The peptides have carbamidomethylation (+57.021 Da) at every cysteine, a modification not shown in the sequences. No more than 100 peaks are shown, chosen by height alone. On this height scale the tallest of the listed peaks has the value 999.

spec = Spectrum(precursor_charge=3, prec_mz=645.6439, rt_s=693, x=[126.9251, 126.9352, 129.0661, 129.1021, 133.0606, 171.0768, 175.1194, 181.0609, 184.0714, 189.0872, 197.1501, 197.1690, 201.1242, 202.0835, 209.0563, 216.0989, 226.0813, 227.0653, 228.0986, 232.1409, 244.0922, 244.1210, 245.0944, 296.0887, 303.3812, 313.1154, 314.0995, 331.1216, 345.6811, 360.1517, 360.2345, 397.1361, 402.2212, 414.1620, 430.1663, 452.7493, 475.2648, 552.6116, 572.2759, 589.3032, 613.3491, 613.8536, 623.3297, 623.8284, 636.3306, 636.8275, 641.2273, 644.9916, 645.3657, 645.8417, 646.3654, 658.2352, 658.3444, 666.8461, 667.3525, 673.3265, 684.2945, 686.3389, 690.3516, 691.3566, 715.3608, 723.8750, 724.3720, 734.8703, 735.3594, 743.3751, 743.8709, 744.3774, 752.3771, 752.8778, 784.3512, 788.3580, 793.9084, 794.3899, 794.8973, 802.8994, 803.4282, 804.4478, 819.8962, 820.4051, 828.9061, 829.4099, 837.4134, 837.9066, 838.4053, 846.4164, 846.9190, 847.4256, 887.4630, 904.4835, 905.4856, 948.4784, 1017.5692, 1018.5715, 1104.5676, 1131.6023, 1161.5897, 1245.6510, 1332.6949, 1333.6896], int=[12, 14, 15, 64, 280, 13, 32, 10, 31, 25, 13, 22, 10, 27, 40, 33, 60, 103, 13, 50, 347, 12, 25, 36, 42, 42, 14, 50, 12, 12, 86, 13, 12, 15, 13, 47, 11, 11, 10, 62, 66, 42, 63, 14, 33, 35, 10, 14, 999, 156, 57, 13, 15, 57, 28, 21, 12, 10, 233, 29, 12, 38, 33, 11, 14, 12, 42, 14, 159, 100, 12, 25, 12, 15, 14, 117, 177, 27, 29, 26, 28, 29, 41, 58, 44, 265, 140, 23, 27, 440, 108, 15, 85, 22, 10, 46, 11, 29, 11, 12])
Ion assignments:
ST-H2O internal	171.08
y1	175.12
NS-H2O internal	184.07
ST internal	189.09
NS internal	202.08
a2	216.10
b2-H2O	226.08
b2-NH3	227.07
y2	232.14
b2	244.09
b2 iso1	245.09
b3-H2O	313.12
b3-NH3	314.10
b3	331.12
y6^2	345.68
STGN internal	360.15
y3	360.23
y7^2	402.22
b4-H2O	414.16
NSNN internal	430.17
y8^2	452.75
y4	475.26
y5-NH3	572.28
y5	589.30
y11^2	623.33
y11^2 iso1	623.83
y12^2	666.85
y12^2 iso1	667.35
y6-NH3	673.33
y6	690.35
y6 iso1	691.36
y13-NH3^2	715.36
y13^2	723.88
y13^2 iso1	724.37
y14-H2O^2	743.38
y14-NH3^2	743.87
y14-NH3^2 iso1	744.38
y14^2	752.38
y14^2 iso1	752.88
y15-H2O^2	793.91
y15-NH3^2	794.39
y15-NH3^2 iso1	794.90
y15^2	802.90
y7	803.43
y16-H2O^2	837.41
y16-NH3^2	837.91
y16-NH3^2 iso1	838.41
y16^2	846.42
y16^2 iso1	846.92
y16^2 iso2	847.43
y8-NH3	887.46
y8	904.48
y8 iso1	905.49
y9	1017.57
y9 iso1	1018.57
y10	1131.60
y11	1245.65
y12	1332.69
y12 iso1	1333.69
Assignment: DQSTGNSNNITITNDKGR - almost certain
Modifications: none
Chemical formula: C75H127N27O33
Theoretical neutral mass: 1933.9090 Da
Matched intensity: 61%
Bond coverage: 16 of 17
Order taken from the database: D1-Q2

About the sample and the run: Enzyme: trypsin. How were the ions fragmented? By HCD.